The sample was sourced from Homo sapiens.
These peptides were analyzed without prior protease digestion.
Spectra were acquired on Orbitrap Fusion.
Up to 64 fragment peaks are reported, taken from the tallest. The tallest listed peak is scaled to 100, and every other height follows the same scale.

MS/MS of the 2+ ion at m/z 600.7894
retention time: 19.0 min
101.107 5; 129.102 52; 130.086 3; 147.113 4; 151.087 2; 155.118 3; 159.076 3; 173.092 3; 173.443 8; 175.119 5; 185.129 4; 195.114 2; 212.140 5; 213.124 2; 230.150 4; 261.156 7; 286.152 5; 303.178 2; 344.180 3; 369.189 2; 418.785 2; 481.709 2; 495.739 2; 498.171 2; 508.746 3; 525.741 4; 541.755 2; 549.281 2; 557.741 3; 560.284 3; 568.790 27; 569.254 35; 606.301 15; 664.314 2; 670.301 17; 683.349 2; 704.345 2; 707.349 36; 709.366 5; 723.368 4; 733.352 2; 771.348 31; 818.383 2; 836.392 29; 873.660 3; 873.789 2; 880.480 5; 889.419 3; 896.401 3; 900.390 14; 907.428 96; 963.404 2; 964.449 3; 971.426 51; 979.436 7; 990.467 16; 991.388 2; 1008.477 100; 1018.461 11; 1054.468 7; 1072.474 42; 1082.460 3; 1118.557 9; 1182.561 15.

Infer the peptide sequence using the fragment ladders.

Precursor m/z = 600.7894, charge = 2+, neutral mass = 1199.564 Da.

From a start of water plus a proton (19.018), the y ions read from the C-terminal end:
y1 175.119: +156.101 = R
y2 303.178: +128.059 = Q
y 670.301: +367.123 = a gap (residues unknown)
y 771.348: +101.047 = T
y 900.390: +129.042 = E
y 971.426: +71.036 = A
y 1072.474: +101.048 = T
Step from the final y ion to the whole peptide (MH+): 128.10 = K

These singly charged ions give only part of the sequence: KTAET[367.123 Da]QR.

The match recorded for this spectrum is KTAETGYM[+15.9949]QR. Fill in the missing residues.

GYM[+15.9949] weighs 367.120, for the gap of 367.123.
Calculated mass 1199.560 Da; observed 1199.564 Da.

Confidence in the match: 99%
Ion assignments:
* 1008.477 = y9-CH4SO
* 907.428 = y8-CH4SO
* 971.426 = y8
* 1072.474 = y9
* 707.349 = y6-CH4SO
* 771.348 = y6
* 836.392 = y7-CH4SO
* 568.790 = precursor-CH4SO++
* 670.301 = y5
* 606.301 = y5-CH4SO
* 900.390 = y7
* 1054.468 = y9-H2O
* 212.140 = b2-H2O
* 175.119 = y1
* 101.107 = a1
* 286.152 = y2-NH3
* 230.150 = b2
* 733.352 = b7-H2O
* 549.281 = y4-CH4SO
* 303.178 = y2
* 213.124 = b2-NH3